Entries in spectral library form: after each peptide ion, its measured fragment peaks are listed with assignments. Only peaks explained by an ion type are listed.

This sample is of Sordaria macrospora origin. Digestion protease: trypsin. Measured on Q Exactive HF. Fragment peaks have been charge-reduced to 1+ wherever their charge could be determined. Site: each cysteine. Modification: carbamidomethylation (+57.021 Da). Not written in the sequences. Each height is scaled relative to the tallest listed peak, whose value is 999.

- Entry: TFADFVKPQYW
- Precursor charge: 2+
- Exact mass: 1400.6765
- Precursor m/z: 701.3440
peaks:
101.071: 77 "imm Q"
120.081: 343 "imm F"
136.076: 300 "imm Y"
159.092: 86 "imm W"
205.097: 137 "y_1"
221.129: 999 "a_2"
226.119: 190 "internal-PQ"
228.171: 29 "internal-VK"
249.123: 341 "b_2"
263.102: 31 "internal-DF"
320.161: 57 "b_3"
334.139: 183 "internal-FAD"
368.160: 95 "y_2"
389.180: 143 "internal-PQY"
405.211: 51 "b_7²⁺"
417.176: 32 "b_4-H2O"
433.208: 84 "internal-ADFV"
435.187: 65 "b_4"
517.277: 75 "internal-KPQY"
564.245: 29 "b_5-H2O"
576.241: 47 "y_4-NH3"
593.272: 366 "y_4"
721.365: 211 "y_5"
820.440: 65 "y_6"
967.511: 65 "y_7"
1082.528: 62 "y_8"
1153.568: 144 "y_9"
END
P(correct): 99%